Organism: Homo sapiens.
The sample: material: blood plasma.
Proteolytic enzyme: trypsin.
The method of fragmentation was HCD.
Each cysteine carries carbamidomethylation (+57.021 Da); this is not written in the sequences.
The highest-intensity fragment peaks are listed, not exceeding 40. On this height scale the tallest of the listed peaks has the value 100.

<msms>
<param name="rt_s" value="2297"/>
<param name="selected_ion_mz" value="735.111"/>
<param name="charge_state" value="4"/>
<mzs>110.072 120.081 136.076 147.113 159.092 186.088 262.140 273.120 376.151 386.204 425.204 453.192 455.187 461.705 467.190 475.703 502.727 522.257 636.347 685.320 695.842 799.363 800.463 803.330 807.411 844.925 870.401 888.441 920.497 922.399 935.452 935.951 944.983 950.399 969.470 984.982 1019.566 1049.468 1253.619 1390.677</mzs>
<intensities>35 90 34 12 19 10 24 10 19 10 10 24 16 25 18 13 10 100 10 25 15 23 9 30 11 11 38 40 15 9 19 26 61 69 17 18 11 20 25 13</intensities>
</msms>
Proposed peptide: WMHSFNFVLSANLHGGAVVANYPYDK
Estimated probability: 99%
Also possible: none
Modifications: none
Molecular formula: C137H193N35O36S
Theoretical neutral mass: 2936.4068 Da
Backbone bonds with an ion: 17 of 25
Neutral mass: 2936.415 Da
Order taken from the database: W1-H3, S4-N6, A11-L13, G15-A17
Interpreted peaks: 110.072: immonium H, 120.081: immonium F, 136.076: immonium Y, 147.113: y1, 159.092: immonium W, 186.088: int. AN, 262.140: y2, 273.120: int. SAN, 376.151: int. PYD, 386.204: int. LSAN, 425.204: y3, 455.187: b3, 467.190: b7-NH3++, 475.703: b7++, 522.257: y4, 685.320: y5, 695.842: y13++, 799.363: y6, 803.330: b6, 844.925: y16++, 870.401: y7, 888.441: y17++, 922.399: a7, 935.452: b17++, 935.951: b17++ M+1, 944.983: y18++, 950.399: b7, 969.470: y8, 984.982: b18++, 1049.468: b8, 1253.619: y12, 1390.677: y13